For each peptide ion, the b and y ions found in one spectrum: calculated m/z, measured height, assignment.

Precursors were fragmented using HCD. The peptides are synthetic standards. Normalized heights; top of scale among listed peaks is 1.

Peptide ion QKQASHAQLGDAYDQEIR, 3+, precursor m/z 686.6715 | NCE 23
288.20 0.20 y2
440.23 0.20 b8^2
496.77 0.60 b9^2
545.30 0.20 y4
582.79 0.40 b11^2
618.31 0.40 b12^2
660.33 0.60 y5
801.88 0.20 y14^2
823.39 0.60 y6
837.40 0.20 y15^2
894.43 0.40 y7
901.43 1.00 y16^2
1009.46 0.40 y8
1066.48 0.80 y9
1179.56 0.40 y10

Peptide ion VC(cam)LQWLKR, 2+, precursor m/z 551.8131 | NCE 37
175.12 0.37 y1
260.11 0.51 b2
303.21 0.15 y2
365.72 0.02 y5^2
373.19 0.08 b3
416.30 0.20 y3
422.26 0.06 y6^2
501.25 0.02 b4
502.28 0.27 y7^2
602.38 0.60 y4
687.33 0.01 b5
730.44 0.73 y5
843.52 1.00 y6
1003.55 0.36 y7

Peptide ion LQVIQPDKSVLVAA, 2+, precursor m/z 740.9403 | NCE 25
161.09 0.32 y2
242.15 0.93 b2
260.16 0.22 y3
341.22 1.00 b3
373.24 0.06 y4
454.30 0.41 b4
505.29 0.10 b9^2
554.82 0.33 b10^2
582.36 0.65 b5
611.36 0.69 b11^2
660.90 0.41 b12^2
679.41 0.02 b6
696.42 0.17 b13^2
794.44 0.02 b7
899.52 0.51 y9
922.54 0.02 b8
1009.57 0.09 b9
1027.58 0.15 y10
1108.64 0.31 b10
1140.66 0.17 y11
1221.72 0.50 b11
1239.73 0.16 y12
1320.79 0.13 b12